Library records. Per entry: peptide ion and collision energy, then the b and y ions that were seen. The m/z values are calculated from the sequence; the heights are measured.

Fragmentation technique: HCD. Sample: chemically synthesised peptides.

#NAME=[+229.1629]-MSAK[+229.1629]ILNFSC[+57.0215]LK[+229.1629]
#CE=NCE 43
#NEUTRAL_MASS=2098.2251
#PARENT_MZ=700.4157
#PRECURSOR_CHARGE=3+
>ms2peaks
peak 361.21 44 = b(1)
peak 376.28 100 = y(1)
peak 438.77 92 = b(4)(2+)
peak 448.24 36 = b(2)
peak 489.36 42 = y(2)
peak 495.31 51 = b(5)(2+)
peak 519.28 27 = b(3)
peak 551.86 35 = b(6)(2+)
peak 608.88 51 = b(7)(2+)
peak 649.39 30 = y(3)
peak 682.41 15 = b(8)(2+)
peak 725.93 10 = b(9)(2+)
peak 736.42 41 = y(4)
peak 805.94 4 = b(10)(2+)
peak 870.02 3 = y(11)(2+)
peak 876.54 19 = b(4)
peak 883.49 24 = y(5)
peak 989.62 8 = b(5)
peak 997.53 17 = y(6)
peak 1110.62 15 = y(7)
peak 1216.75 5 = b(7)
peak 1223.70 6 = y(8)

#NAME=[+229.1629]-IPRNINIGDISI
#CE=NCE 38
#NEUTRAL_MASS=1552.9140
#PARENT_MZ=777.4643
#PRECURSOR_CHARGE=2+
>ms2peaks
peak 132.10 2 = y(1)
peak 219.13 9 = y(2)
peak 343.25 13 = b(1)
peak 469.29 7 = b(6)(2+)
peak 525.83 2 = b(7)(2+)
peak 554.35 3 = b(8)(2+)
peak 611.86 100 = b(9)(2+)
peak 668.40 9 = b(10)(2+)
peak 711.92 8 = b(11)(2+)
peak 937.58 2 = b(6)
peak 1107.68 1 = b(8)
peak 1211.67 9 = y(11)
peak 1222.71 11 = b(9)

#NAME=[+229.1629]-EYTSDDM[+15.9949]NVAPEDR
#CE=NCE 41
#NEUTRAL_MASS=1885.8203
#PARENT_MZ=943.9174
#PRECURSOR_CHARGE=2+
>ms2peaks
peak 175.12 100 = y(1)
peak 290.15 45 = y(2)
peak 359.21 81 = b(1)
peak 474.22 2 = y(8)(2+)
peak 516.24 39 = y(4)
peak 522.28 37 = b(2)
peak 587.28 21 = y(5)
peak 623.32 23 = b(3)
peak 686.35 9 = y(6)
peak 710.36 11 = b(4)
peak 800.39 13 = y(7)
peak 825.38 32 = b(5)
peak 940.41 45 = b(6)
peak 947.43 1 = y(8)
peak 1087.45 2 = b(7)
peak 1201.49 3 = b(8)

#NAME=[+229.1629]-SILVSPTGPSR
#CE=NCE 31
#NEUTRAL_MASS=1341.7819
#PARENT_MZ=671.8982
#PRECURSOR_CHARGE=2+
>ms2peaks
peak 175.12 39 = y(1)
peak 317.20 79 = b(1)
peak 430.29 79 = b(2)
peak 543.37 89 = b(3)
peak 614.33 35 = y(6)
peak 642.44 85 = b(4)
peak 701.36 88 = y(7)
peak 729.47 100 = b(5)
peak 800.43 81 = y(8)
peak 913.51 96 = y(9)
peak 927.57 34 = b(7)
peak 984.59 39 = b(8)
peak 1026.59 61 = y(10)
peak 1168.68 7 = b(10)